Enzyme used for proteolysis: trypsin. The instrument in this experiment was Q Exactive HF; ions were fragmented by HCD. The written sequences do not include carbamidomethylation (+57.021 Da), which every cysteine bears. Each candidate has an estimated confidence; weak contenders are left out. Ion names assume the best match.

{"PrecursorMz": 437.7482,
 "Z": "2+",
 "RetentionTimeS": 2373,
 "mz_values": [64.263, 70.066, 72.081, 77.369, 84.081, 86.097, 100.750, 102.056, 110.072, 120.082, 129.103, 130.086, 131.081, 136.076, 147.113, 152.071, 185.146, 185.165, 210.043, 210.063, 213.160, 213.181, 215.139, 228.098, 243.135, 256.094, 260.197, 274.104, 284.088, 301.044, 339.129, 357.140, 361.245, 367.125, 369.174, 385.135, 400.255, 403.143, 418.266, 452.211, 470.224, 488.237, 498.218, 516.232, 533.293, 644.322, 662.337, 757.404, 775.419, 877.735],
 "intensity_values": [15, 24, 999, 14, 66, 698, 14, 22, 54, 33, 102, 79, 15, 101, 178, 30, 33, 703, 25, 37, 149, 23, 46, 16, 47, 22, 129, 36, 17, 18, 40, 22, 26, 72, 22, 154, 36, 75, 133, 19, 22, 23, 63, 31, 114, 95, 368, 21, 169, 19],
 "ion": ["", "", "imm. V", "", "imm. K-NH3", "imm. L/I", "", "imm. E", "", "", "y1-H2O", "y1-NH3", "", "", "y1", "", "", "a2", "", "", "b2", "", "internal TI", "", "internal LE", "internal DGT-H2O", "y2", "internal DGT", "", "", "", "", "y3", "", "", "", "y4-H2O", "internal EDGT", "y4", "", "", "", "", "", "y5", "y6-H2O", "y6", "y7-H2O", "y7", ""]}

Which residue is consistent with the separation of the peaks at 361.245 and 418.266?
The gap amounts to 57.021; the matching residue is glycine (G) at residue mass 57.021.

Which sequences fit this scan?
VLEDGTIK (firm, 99%)

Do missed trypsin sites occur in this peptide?
Zero missed sites.

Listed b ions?
b2.